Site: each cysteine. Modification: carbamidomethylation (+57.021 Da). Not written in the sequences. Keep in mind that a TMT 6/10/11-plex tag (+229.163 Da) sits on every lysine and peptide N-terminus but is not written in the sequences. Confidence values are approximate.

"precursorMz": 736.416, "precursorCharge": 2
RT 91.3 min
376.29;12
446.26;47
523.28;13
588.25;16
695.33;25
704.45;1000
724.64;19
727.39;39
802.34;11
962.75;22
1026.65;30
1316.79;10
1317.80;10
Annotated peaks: 376.29 is y1; 523.28 is y2; 1026.65 is y7; 446.26 is b2; 588.25 is b4; 802.34 is b6; 727.39 is p-H2O++
Candidate: TDAATLM(ox)FK
Chance of being right: 90%
Elemental formula: C60[13C]8H112N12[15N]2O19S; Theoretical neutral mass: 1470.8158 Da; Intensity explained: 13%; Bond coverage: 5 of 8; Observed mass: 1470.817 Da

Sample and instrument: The sample was obtained from Paratrimastix pyriformis. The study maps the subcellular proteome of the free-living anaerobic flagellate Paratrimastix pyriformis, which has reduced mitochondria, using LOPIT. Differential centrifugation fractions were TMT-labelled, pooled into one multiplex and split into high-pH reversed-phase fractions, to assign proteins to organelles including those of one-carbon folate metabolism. Sample details: material: cells; tmt channels: differential centrifugation subcellular fractions (LOPIT). Enzyme used for proteolysis: trypsin. Recorded with CID fragmentation (instrument: Orbitrap Fusion). Fragment masses are of low resolution, good to about 0.5 m/z.